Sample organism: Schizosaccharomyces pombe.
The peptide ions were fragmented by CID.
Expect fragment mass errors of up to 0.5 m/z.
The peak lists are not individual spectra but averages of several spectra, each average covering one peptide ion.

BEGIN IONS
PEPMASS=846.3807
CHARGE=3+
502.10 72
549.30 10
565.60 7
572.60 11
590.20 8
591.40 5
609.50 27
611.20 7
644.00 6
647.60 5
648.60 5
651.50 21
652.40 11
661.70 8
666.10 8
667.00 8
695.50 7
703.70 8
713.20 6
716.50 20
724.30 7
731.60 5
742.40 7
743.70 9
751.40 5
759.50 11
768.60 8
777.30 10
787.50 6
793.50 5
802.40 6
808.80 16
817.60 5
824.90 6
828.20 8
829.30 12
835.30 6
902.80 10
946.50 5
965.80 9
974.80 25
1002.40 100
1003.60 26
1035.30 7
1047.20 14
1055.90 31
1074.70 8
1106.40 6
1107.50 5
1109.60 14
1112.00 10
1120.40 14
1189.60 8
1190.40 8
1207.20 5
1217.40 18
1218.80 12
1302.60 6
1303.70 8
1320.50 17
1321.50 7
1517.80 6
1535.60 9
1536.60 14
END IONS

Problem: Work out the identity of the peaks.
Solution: 777.30 [y6+], 1002.40 [y8+ +PQ], 1217.40 [y10+ +SQ], 609.50 [y10++], 666.10 [y11++ +L], 716.50 [y12++ +T], 902.80 [y16++], 974.80 [y18++ +GS], 1055.90 [y19++ +Y], 1120.40 [y20++ +Q], 590.20 [b5+], 1035.30 [b10+], 1106.40 [b11+ +A], 1320.50 [b13+ +TL], 1535.60 [b15+ +SQ], 768.60 [b15++], 1190.40 [b12-NH3+], 1302.60 [b13-H2O+], 759.50 [b15-H2O++], 502.10 [y8++ or y4-H2O+], 1003.60 [y8+ M+1], 1321.50 [b13+ M+1]

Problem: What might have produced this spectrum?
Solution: GLQQYGSADDATLSQPQQEEDEK
Reliability: confident, 99%

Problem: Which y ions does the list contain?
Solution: y6, y8, y10, y11, y12, y16, y18, y19 and y20.

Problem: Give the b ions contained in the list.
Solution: b5, b10, b11, b13 and b15.

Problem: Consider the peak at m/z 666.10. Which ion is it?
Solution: The m/z 666.10 peak is y11++, meaning the last 11 residues (LSQPQQEEDEK), charge 2+.

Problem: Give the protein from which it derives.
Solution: Mediator of RNA polymerase II transcription subunit 31 (med31, Q9USH1), residues 108 to 130.